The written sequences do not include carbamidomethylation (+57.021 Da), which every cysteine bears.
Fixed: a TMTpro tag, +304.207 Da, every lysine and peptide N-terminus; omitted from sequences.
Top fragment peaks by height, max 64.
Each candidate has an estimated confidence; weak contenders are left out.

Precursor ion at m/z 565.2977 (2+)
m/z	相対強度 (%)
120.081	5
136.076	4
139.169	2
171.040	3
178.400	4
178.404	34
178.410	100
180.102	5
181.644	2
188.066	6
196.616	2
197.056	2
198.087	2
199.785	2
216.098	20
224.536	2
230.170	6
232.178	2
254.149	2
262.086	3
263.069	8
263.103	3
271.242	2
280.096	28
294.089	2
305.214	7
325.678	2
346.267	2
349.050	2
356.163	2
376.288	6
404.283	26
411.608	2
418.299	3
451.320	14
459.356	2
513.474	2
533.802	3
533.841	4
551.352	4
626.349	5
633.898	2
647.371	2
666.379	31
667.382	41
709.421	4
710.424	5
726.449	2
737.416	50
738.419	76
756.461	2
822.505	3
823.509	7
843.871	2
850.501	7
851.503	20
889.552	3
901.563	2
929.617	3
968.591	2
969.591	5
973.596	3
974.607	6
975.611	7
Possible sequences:
- VFDAIM[+15.9949]N [near certain]
Precursor mass error: -0.1 ppm; Explained intensity: 33%; Bonds covered: 5 of 6; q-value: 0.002; Source protein: Elongation factor 2 (EEF2, P13639); Protein's organism: Homo sapiens; Precursor neutral mass: 1128.581 Da; Cleavage: one end was not made by the enzyme
Assigned peaks:
120.081: imm. F
216.098: y2-CH4SO
262.086: y2-H2O
263.069: y2-NH3
280.096: y2
305.214: whole tag
376.288: a1
404.283: b1
551.352: b2
666.379: b3
709.421: a4
737.416: b4
822.505: a5
850.501: b5

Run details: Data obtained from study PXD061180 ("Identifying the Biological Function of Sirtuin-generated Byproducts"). Sample origin: Homo sapiens. Experimental condition: strain: HCT116; material: cell lysate; extract: soluble fraction after 48-58 °C heat gradient; multiplexed treatments: water control, O-acetyl-ADP-ribose, ADP-ribose, nicotinamide, NAD, AMP (1 mM each). Peptides were generated by digestion with trypsin. Acquisition: HCD on Orbitrap Fusion Lumos.